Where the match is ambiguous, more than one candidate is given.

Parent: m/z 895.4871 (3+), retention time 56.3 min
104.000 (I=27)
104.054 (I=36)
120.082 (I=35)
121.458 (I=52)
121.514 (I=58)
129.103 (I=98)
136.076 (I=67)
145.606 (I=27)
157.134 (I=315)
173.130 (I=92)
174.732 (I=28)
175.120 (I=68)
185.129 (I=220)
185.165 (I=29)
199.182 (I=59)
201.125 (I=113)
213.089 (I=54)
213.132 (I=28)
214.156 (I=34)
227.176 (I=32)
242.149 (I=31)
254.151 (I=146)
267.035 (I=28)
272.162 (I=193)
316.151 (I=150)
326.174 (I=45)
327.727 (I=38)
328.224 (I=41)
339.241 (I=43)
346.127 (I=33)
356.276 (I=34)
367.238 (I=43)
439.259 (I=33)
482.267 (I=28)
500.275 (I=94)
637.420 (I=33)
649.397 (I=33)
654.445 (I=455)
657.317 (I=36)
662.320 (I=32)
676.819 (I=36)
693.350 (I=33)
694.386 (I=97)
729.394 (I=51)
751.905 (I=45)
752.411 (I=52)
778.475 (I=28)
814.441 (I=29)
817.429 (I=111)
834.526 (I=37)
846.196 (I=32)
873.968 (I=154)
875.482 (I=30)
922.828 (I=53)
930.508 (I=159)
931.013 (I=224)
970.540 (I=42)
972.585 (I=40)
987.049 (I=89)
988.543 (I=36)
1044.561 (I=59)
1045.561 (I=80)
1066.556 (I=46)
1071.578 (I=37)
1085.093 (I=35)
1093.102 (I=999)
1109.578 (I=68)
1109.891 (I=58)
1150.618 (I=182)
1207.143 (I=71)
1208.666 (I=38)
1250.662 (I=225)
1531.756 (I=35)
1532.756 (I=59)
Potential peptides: {"ALSLDPDILLMDEAFSALDPLIRR": "99%"}
Modifications: none
Chemical formula: C120H198N30O37S
Share of listed intensity explained: 74%
Bond coverage: 13 of 23
Protein: Glycine/betaine/L-proline ABC transporter, ATP binding protein (DVU_2299, Q729Q1)
Position in protein: 177-200
Taxon: Nitratidesulfovibrio vulgaris
Fragment ions: 104.054 -> imm. M, 120.082 -> imm. F, 157.134 -> a2, 173.130 -> internal-LS-CO, 175.120 -> y1, 185.129 -> b2, 199.182 -> internal-IL-CO, 201.125 -> internal-LS, 213.089 -> internal-DP, 227.176 -> internal-IL, 254.151 -> b3-H2O, 272.162 -> b3, 316.151 -> internal-SLD, 326.174 -> internal-LDP, 327.727 -> y5 2+, 367.238 -> b4-H2O, 439.259 -> internal-PDIL, 482.267 -> b5-H2O, 500.275 -> b5, 637.420 -> y5-NH3, 654.445 -> y5, 694.386 -> y12 2+, 751.905 -> y13 2+, 752.411 -> y13 2+ M+1, 817.429 -> y14 2+, 873.968 -> y15 2+, 930.508 -> y16 2+, 931.013 -> y16 2+ M+1, 987.049 -> y17 2+, 1044.561 -> y18 2+, 1093.102 -> y19 2+, 1150.618 -> y20 2+, 1207.143 -> y21 2+, 1250.662 -> y22 2+

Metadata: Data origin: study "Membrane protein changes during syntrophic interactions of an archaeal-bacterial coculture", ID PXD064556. Species listed for the study: Nitratidesulfovibrio vulgaris str. Hildenborough and Methanococcus maripaludis S2. Recorded for this sample: material: whole cells; medium: CCMA medium, anaerobic, 37 °C; time: stationary phase. Digestion enzyme: trypsin. How were the spectra acquired? On Orbitrap Exploris 480, using HCD.